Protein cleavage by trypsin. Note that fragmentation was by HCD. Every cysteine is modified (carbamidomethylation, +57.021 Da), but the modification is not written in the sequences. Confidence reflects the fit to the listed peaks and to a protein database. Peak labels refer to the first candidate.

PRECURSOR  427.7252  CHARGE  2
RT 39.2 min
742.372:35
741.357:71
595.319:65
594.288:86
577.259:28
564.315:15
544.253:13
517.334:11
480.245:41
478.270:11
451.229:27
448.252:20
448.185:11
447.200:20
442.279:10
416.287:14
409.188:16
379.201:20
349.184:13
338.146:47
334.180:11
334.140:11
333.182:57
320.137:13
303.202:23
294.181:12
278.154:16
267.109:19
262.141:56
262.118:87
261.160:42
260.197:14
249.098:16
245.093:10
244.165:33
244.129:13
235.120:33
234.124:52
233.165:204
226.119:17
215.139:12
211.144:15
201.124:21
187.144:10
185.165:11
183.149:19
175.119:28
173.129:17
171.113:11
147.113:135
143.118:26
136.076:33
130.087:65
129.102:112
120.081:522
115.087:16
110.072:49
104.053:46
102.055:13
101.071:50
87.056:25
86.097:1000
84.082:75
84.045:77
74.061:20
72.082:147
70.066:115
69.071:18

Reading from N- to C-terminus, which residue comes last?
Residue: lysine (K).

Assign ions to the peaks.
86.097 imm. L/I | 120.081 imm. F | 233.165 a2 | 147.113 y1 | 129.102 y1-18 | 262.118 internal FN | 594.288 y5 | 84.082 imm. K-17 | 741.357 y6 | 130.087 y1-17 | 262.141 y2 | 234.124 internal FN-28 | 261.160 b2 | 480.245 y4 | 577.259 y5-17 | 87.056 imm. N | 409.188 internal FNF | 244.129 y2-18 | 448.185 internal NFAD | 334.140 internal FAD

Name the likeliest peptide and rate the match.
LFNFADK 99%

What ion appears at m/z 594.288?
That's y5 at m/z 594.288, in other words the last 5 residues (NFADK), charge 1+.

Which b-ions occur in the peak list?
b2.

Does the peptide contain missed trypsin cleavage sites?
None were missed.

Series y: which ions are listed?
y1, y2, y4, y5 and y6.